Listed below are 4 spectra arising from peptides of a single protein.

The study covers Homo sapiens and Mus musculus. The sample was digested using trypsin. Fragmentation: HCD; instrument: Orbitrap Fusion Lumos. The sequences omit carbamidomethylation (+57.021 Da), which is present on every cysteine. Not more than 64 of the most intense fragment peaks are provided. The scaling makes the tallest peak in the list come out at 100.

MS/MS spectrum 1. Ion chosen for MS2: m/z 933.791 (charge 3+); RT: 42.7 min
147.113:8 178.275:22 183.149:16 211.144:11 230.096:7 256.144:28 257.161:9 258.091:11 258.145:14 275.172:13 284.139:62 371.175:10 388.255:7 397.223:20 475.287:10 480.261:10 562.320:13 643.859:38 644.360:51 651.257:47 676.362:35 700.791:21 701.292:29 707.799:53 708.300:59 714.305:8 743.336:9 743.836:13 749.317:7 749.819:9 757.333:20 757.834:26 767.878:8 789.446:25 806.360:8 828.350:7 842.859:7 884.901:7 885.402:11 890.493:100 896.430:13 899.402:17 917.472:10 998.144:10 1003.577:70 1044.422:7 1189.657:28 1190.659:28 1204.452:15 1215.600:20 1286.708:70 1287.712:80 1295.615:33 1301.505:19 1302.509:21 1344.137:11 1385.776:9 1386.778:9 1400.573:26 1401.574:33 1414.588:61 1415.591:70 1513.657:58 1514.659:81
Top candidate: LPCSENPRDTEDVPWITLNSSIQK, 0.99
Peak annotations:
147.113 8 y_1
178.275 22 ?
183.149 16 a_2
211.144 11 b_2
230.096 7 int. PC-CO
256.144 28 int. PW-CO
257.161 9 y_2-H2O
258.091 11 int. PC
258.145 14 y_2-NH3
275.172 13 y_2
284.139 62 int. PW
371.175 10 b_3
388.255 7 y_3
397.223 20 int. PWI
475.287 10 y_4
480.261 10 ?
562.320 13 y_5
643.859 38 y_11++
644.360 51 y_11++ M+1
651.257 47 ?
676.362 35 y_6
700.791 21 ?
701.292 29 b_6
707.799 53 b_12++
708.300 59 b_12++ M+1
714.305 8 int. PRDTED
743.336 9 ?
743.836 13 ?
749.317 7 ?
749.819 9 ?
757.333 20 b_13++
757.834 26 b_13++ M+1
767.878 8 ?
789.446 25 y_7
806.360 8 ?
828.350 7 ?
842.859 7 ?
884.901 7 ?
885.402 11 ?
890.493 100 y_8
896.430 13 ?
899.402 17 ?
917.472 10 ?
998.144 10 ?
1003.577 70 y_9
1044.422 7 ?
1189.657 28 y_10
1190.659 28 y_10 M+1
1204.452 15 ?
1215.600 20 ?
1286.708 70 y_11
1287.712 80 y_11 M+1
1295.615 33 ?
1301.505 19 ?
1302.509 21 ?
1344.137 11 ?
1385.776 9 y_12
1386.778 9 y_12 M+1
1400.573 26 ?
1401.574 33 ?
1414.588 61 b_12
1415.591 70 b_12 M+1
1513.657 58 b_13
1514.659 81 b_13 M+1

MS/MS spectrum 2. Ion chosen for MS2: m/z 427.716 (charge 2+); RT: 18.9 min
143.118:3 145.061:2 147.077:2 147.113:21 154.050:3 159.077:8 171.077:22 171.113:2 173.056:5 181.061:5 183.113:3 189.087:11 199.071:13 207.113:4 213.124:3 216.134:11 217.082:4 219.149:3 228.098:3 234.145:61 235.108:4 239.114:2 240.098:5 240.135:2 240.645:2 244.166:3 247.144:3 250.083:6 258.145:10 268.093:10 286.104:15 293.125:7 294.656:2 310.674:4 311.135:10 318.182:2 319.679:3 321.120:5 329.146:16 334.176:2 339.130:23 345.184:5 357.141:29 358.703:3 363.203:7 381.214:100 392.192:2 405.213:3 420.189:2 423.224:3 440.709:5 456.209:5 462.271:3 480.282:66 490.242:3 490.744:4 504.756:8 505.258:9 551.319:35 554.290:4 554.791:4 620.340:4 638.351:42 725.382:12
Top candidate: ESSAVFSK, 0.99
Peak annotations:
143.118 3 int. AV-CO
145.061 2 ?
147.077 2 ?
147.113 21 y_1
154.050 3 ?
159.077 8 int. SA
171.077 22 ?
171.113 2 int. AV
173.056 5 ?
181.061 5 ?
183.113 3 ?
189.087 11 a_2
199.071 13 b_2-H2O
207.113 4 int. FS-CO
213.124 3 ?
216.134 11 y_2-H2O
217.082 4 b_2
219.149 3 int. VF-CO
228.098 3 ?
234.145 61 y_2
235.108 4 int. FS
239.114 2 ?
240.098 5 ?
240.135 2 int. SAV-H2O
240.645 2 y_4++
244.166 3 ?
247.144 3 int. VF
250.083 6 ?
258.145 10 int. SAV
268.093 10 ?
286.104 15 b_3-H2O
293.125 7 ?
294.656 2 ?
310.674 4 y_6-H2O++
311.135 10 ?
318.182 2 int. AVF
319.679 3 y_6++
321.120 5 ?
329.146 16 ?
334.176 2 int. VFS
339.130 23 ?
345.184 5 ?
357.141 29 b_4-H2O
358.703 3 ?
363.203 7 y_3-H2O
381.214 100 y_3
392.192 2 ?
405.213 3 int. SAVF
420.189 2 ?
423.224 3 ?
440.709 5 ?
456.209 5 b_5-H2O
462.271 3 y_4-H2O
480.282 66 y_4
490.242 3 ?
490.744 4 ?
504.756 8 ?
505.258 9 ?
551.319 35 y_5
554.290 4 ?
554.791 4 ?
620.340 4 y_6-H2O
638.351 42 y_6
725.382 12 y_7

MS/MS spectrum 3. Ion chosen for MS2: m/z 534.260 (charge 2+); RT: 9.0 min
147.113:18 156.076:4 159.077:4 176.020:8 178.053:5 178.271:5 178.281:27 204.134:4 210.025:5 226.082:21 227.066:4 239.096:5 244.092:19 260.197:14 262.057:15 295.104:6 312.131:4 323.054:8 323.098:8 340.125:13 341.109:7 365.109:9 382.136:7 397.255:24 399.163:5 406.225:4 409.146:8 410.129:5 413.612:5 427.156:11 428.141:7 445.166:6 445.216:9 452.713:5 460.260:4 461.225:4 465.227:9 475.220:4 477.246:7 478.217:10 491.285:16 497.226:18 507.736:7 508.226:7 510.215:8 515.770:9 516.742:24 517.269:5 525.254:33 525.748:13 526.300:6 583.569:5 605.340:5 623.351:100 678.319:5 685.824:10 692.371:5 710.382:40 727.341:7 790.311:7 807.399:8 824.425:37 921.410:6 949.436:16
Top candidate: ENNSPEHLK, 0.99
Peak annotations:
147.113 18 y_1
156.076 4 ?
159.077 4 ?
176.020 8 ?
178.053 5 ?
178.271 5 ?
178.281 27 ?
204.134 4 ?
210.025 5 ?
226.082 21 b_2-H2O
227.066 4 b_2-NH3
239.096 5 ?
244.092 19 b_2
260.197 14 y_2
262.057 15 ?
295.104 6 ?
312.131 4 ?
323.054 8 ?
323.098 8 ?
340.125 13 b_3-H2O
341.109 7 b_3-NH3
365.109 9 ?
382.136 7 ?
397.255 24 y_3
399.163 5 ?
406.225 4 ?
409.146 8 ?
410.129 5 ?
413.612 5 ?
427.156 11 b_4-H2O
428.141 7 b_4-NH3
445.166 6 b_4
445.216 9 ?
452.713 5 ?
460.260 4 ?
461.225 4 y_8-NH3++
465.227 9 ?
475.220 4 ?
477.246 7 int. PEHL
478.217 10 ?
491.285 16 ?
497.226 18 ?
507.736 7 ?
508.226 7 ?
510.215 8 ?
515.770 9 ?
516.742 24 ?
517.269 5 ?
525.254 33 precursor-H2O++
525.748 13 precursor-NH3++
526.300 6 y_4
583.569 5 ?
605.340 5 y_5-H2O
623.351 100 y_5
678.319 5 ?
685.824 10 ?
692.371 5 y_6-H2O
710.382 40 y_6
727.341 7 ?
790.311 7 b_7-H2O
807.399 8 y_7-NH3
824.425 37 y_7
921.410 6 b_8
949.436 16 ?

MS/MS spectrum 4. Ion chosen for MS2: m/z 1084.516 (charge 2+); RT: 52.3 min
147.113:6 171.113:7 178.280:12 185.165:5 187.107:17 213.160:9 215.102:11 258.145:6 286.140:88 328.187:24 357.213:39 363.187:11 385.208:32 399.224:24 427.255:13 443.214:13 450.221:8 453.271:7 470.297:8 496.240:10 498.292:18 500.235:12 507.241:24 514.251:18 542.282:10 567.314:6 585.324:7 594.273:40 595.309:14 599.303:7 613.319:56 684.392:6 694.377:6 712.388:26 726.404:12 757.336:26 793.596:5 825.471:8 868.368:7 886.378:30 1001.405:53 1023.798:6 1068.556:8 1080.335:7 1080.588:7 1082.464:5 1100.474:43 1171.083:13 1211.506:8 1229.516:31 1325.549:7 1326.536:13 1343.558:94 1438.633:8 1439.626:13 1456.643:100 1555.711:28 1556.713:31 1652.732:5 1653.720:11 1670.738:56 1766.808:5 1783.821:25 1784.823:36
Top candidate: VADVLDVLNEVDEYSGSSEK, 0.99
Peak annotations:
147.113 6 y_1
171.113 7 b_2
178.280 12 ?
185.165 5 int. VL-CO
187.107 17 int. DV-CO
213.160 9 int. VL
215.102 11 int. DV
258.145 6 a_3
286.140 88 b_3
328.187 24 int. DVL
357.213 39 a_4
363.187 11 y_3
385.208 32 b_4
399.224 24 int. ADVL
427.255 13 int. VLDV
443.214 13 int. DVLD
450.221 8 y_4
453.271 7 ?
470.297 8 a_5
496.240 10 ?
498.292 18 b_5
500.235 12 ?
507.241 24 y_5
514.251 18 ?
542.282 10 ?
567.314 6 ?
585.324 7 a_6
594.273 40 y_6
595.309 14 b_6-H2O
599.303 7 ?
613.319 56 b_6
684.392 6 a_7
694.377 6 b_7-H2O
712.388 26 b_7
726.404 12 ?
757.336 26 y_7
793.596 5 ?
825.471 8 b_8
868.368 7 y_8-H2O
886.378 30 y_8
1001.405 53 y_9
1023.798 6 ?
1068.556 8 b_10
1080.335 7 ?
1080.588 7 ?
1082.464 5 y_10-H2O
1100.474 43 y_10
1171.083 13 ?
1211.506 8 y_11-H2O
1229.516 31 y_11
1325.549 7 y_12-H2O
1326.536 13 y_12-NH3
1343.558 94 y_12
1438.633 8 y_13-H2O
1439.626 13 y_13-NH3
1456.643 100 y_13
1555.711 28 y_14
1556.713 31 y_14 M+1
1652.732 5 y_15-H2O
1653.720 11 y_15-NH3
1670.738 56 y_15
1766.808 5 y_16-NH3
1783.821 25 y_16
1784.823 36 y_16 M+1

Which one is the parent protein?
Breast cancer type 1 susceptibility protein (BRCA1, P38398, Homo sapiens).